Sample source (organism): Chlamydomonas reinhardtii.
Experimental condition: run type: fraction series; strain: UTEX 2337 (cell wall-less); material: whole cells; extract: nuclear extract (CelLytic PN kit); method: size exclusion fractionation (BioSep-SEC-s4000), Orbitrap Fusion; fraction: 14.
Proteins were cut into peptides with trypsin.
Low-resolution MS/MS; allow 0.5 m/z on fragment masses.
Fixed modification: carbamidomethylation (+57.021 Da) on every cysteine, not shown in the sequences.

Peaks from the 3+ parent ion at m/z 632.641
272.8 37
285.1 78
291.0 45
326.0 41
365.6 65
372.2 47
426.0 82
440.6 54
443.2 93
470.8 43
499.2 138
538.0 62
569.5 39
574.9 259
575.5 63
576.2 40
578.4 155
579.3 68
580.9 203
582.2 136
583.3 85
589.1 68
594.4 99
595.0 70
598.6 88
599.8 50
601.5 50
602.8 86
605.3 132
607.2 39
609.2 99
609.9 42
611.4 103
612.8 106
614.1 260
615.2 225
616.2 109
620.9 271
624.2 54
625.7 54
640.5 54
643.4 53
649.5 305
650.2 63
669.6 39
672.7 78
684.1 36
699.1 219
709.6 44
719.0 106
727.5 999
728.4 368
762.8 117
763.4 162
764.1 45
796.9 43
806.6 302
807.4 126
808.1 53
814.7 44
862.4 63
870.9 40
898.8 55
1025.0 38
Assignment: VGQSAGVAAGSAQSNGGAHGGR
Certainty: firm, 99%
Runners-up: n/a
Modifications: none | Theoretical neutral mass: 1894.8994 Da | Cleavages seen: 11 of 21 | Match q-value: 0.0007 | Source protein: Uncharacterized protein (CHLRE_01g002950v5, A0A2K3E4U0) | Organism: Chlamydomonas reinhardtii
Annotated peaks:
727.5  y17(2+)
649.5  y15(2+)
806.6  y19(2+)
614.1  y14(2+)
699.1  y16(2+)
580.9  y20(3+)
578.4  y13(2+)
762.8  y18(2+)
611.4  y7
594.4  y7-NH3
443.2  b5 or b11(2+)
426.0  y4
285.1  b3
898.8  y21(2+)
643.4  b15(2+)
372.2  b4